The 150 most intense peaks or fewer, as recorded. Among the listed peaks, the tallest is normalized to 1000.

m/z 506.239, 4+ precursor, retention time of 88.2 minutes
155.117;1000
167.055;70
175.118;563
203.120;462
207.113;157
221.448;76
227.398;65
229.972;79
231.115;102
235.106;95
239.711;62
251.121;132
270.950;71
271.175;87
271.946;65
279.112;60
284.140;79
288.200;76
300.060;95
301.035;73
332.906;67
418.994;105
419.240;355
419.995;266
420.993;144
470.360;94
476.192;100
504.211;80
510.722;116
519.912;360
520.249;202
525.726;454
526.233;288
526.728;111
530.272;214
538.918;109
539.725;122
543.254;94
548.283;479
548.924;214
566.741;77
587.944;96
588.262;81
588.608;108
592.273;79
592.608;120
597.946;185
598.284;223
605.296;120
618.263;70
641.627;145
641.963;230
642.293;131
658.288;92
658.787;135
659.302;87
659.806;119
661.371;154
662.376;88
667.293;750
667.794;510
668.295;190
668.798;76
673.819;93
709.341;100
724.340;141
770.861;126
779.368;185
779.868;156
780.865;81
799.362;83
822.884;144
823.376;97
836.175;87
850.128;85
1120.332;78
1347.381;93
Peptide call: unknown
Measured neutral mass: 2020.927 Da

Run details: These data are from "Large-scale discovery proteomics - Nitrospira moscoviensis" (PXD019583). Sample from Nitrospira moscoviensis. Sample details: run type: fraction series; strain: M-1; genome: NZ_CP011801.1; material: cells; medium: NOB mineral salts medium with nitrite; setting: membrane bioreactor, steady state; extract: soluble protein fraction, high pH reversed-phase fractionated; fraction: high pH fraction 8. The proteins were cleaved with trypsin. Acquisition instrument: Q Exactive.